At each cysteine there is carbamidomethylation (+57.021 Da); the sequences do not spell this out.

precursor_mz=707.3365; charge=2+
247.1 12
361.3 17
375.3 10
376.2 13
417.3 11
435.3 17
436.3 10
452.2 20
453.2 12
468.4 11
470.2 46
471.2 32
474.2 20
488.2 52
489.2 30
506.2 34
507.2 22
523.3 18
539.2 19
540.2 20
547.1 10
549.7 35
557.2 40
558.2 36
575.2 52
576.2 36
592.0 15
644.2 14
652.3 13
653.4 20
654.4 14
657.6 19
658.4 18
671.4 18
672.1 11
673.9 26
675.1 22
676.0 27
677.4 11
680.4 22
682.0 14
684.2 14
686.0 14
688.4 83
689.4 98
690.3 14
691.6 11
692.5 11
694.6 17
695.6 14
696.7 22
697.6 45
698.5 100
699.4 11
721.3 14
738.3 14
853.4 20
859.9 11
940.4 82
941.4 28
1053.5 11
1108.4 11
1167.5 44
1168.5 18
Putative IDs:
1. VM[+15.9949]NLSDNTFTQK | very strong
Modifications: oxidation on M2
Monoisotopic mass: 1412.6606 Da
Error: -1.5 ppm
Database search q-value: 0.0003
Precursor neutral mass: 1412.658 Da
Labelled peaks: 247.1 -> b(2), 361.3 -> b(3), 376.2 -> y(3), 474.2 -> b(4), 523.3 -> y(4), 698.5 -> precursor-H2O^2+, 738.3 -> y(6), 853.4 -> y(7), 940.4 -> y(8), 941.4 -> y(8) iso1, 1053.5 -> y(9), 1167.5 -> y(10), 1168.5 -> y(10) iso1

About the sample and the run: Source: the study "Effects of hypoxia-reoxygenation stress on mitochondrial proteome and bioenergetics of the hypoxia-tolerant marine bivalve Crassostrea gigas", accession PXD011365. The sample was obtained from Magallana gigas. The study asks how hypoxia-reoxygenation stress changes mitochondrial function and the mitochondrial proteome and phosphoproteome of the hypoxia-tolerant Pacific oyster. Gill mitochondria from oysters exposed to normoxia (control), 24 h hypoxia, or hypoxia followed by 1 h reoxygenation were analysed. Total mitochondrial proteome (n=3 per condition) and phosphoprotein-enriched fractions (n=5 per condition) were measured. Conditions of this sample: material: gill mitochondria; extract: phosphoprotein-enriched mitochondrial proteins. Proteolysis was carried out with trypsin. Expect fragment mass errors of up to 0.5 m/z.